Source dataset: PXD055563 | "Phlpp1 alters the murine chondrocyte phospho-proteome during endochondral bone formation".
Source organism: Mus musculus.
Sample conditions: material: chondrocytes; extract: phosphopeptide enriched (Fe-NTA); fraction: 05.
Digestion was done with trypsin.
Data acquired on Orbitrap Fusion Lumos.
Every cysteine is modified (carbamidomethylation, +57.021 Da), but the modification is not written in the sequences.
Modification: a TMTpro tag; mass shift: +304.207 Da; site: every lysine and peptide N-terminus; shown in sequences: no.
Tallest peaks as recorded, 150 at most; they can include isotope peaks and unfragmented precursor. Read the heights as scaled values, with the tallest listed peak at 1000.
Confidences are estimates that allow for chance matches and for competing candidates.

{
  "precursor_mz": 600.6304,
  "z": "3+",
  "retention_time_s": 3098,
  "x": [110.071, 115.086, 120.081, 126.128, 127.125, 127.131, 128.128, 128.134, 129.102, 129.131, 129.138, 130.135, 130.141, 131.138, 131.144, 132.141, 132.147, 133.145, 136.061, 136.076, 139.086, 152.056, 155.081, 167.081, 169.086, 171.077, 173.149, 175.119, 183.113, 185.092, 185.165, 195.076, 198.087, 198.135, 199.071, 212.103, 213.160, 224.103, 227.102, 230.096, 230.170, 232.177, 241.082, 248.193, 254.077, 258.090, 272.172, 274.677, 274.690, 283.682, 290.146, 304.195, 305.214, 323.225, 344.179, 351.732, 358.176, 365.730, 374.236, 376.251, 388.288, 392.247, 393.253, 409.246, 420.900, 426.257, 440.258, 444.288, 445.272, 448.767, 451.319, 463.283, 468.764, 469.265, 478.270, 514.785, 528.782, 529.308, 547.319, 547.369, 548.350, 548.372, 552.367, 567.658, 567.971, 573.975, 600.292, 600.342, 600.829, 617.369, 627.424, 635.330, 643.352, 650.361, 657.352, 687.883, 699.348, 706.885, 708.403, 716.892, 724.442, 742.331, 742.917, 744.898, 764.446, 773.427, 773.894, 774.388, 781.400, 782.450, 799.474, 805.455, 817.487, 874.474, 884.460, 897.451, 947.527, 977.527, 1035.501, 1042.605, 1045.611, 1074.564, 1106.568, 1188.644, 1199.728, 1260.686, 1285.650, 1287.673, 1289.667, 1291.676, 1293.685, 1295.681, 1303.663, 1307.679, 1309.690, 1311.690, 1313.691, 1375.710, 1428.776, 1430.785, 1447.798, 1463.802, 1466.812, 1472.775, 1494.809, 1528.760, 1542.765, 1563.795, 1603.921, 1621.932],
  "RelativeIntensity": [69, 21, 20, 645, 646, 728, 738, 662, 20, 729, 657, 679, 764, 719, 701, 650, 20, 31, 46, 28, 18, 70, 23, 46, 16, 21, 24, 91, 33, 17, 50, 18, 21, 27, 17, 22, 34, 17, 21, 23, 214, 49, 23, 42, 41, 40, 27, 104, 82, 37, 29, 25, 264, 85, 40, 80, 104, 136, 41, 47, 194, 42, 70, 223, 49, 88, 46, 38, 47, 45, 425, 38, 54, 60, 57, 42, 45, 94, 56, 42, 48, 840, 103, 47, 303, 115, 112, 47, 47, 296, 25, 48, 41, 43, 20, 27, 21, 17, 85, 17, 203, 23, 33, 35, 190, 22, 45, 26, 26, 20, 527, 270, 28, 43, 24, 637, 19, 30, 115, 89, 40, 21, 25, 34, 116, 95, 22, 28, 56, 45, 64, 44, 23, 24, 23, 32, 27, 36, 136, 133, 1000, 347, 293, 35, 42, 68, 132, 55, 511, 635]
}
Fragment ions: y2 (548.372); reporter ion (130.141); reporter ion (128.128); reporter ion (129.131); reporter ion (127.131); reporter ion (131.138); reporter ion (131.144); reporter ion (130.135); reporter ion (128.134); reporter ion (129.138); reporter ion (132.141); reporter ion (127.125); reporter ion (126.128); b5-98 (897.451); y1 (451.319); p-98^3 (567.971); b3-98 (617.369); y4 (805.455); tag ion (305.214); b4-98^2 (365.730); b2^2 (274.677); b3^2 (358.176); y3 (708.403); y2^2 (274.690); b2 (548.350); y5-98 (874.474); b1 (392.247); reporter ion (133.145); reporter ion (132.147)
Rank 1: SRS[Phospho]IS[Phospho]PCPK
Confidence in the match: 0.99
Calculated mass: 1798.8699 Da
Mass error: -0.3 ppm
Bonds covered: 7 of 8
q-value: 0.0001
Protein: Serine/arginine repetitive matrix protein 2 (Srrm2, Q8BTI8)
Protein positions: 924-932
Species: Mus musculus
Neutral mass: 1798.869 Da
Residues the ladder does not order: I4-S5